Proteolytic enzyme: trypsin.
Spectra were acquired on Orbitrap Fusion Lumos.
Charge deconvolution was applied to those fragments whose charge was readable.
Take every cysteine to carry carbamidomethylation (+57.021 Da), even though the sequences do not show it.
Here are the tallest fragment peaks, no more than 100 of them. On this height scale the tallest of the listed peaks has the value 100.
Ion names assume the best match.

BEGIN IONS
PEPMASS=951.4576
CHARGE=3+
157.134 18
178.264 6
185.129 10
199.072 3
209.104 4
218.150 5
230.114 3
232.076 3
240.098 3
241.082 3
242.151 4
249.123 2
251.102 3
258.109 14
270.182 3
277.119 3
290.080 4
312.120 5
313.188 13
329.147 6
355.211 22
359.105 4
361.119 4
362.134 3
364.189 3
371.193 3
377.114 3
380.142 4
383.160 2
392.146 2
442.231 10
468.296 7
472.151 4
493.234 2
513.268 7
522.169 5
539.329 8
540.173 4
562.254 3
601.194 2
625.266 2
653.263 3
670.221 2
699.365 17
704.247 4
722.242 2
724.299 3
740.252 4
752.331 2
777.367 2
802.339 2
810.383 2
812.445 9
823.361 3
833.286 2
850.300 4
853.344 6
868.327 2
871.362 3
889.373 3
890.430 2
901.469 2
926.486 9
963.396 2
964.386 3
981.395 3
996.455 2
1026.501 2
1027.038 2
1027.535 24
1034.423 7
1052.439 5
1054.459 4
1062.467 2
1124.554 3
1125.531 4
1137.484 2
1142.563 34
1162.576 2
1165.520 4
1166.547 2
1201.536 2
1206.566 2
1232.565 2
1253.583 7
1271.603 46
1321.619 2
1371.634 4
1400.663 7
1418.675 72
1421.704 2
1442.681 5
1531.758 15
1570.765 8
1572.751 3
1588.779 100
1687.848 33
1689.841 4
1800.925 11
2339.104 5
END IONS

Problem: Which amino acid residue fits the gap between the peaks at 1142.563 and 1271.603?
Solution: Here the gap is 129.040, a match for glutamate (E) with its residue mass of 129.043.

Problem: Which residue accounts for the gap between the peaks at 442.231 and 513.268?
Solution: Gap: 71.037 | Match: alanine (A) | Residue mass: 71.037

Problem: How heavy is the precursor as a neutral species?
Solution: 2851.351 Da, from (m/z − 1.00728) × 3.

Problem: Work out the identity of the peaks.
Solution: y2 +AK 218.150 | y3 +H 355.211 | y4 +I 468.296 | y5 +A 539.329 | y6 +C 699.365 | y7 +L 812.445 | y8 +N 926.486 | y9 +T 1027.535 | y10 +D 1142.563 | y11 +E 1271.603 | y12 +F 1418.675 | y13 +L 1531.758 | y14 +G 1588.779 | y15 +V 1687.848 | y16 +L 1800.925 | b2 +AL 185.129 | b3 +Q 313.188 | b4 +E 442.231 | b5 +A 513.268 | b7 +CE 802.339 | b8 +S 889.373 | b9 +Y 1052.439 | b10 +L 1165.520 | b12 +VG 1321.619 | y10-H2O 1124.554 | y10-NH3 1125.531 | y11-H2O 1253.583 | y12-H2O 1400.663 | y14-H2O 1570.765 | b8-H2O 871.362 | b9-H2O 1034.423 | a2 157.134 | internal HA 209.104 | internal QE-CO 230.114 | internal AC 232.076 | internal QE-H2O 240.098 | internal LQ 242.151 | internal FE-CO 249.123 | internal SY 251.102 | internal QE 258.109 | internal LVG 270.182 | internal FE 277.119 | internal CE 290.080 | internal QEA 329.147 | internal CES-H2O 359.105 | internal EAC 361.119 | internal SYL 364.189 | internal LQE 371.193 | internal CES 377.114 | internal FED 392.146 | internal CESY 540.173

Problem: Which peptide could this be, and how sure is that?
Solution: ALQEACESYLVGLFEDTNLCAIHAK
How sure: high, 99%

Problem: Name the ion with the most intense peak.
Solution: Peak m/z 1588.779 -> y14: the last 14 residues (GLFEDTNLCAIHAK), charge 1+.

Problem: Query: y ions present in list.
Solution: y2, y3, y4, y5, y6, y7, y8, y9, y10, y11, y12, y13, y14, y15 and y16.

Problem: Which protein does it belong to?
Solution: Histone H3 (H3f4, A0A8I4SYN6), residues 92 to 116.

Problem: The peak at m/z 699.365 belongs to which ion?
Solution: For m/z 699.365, the assignment is y6: the last 6 residues (CAIHAK), charge 1+.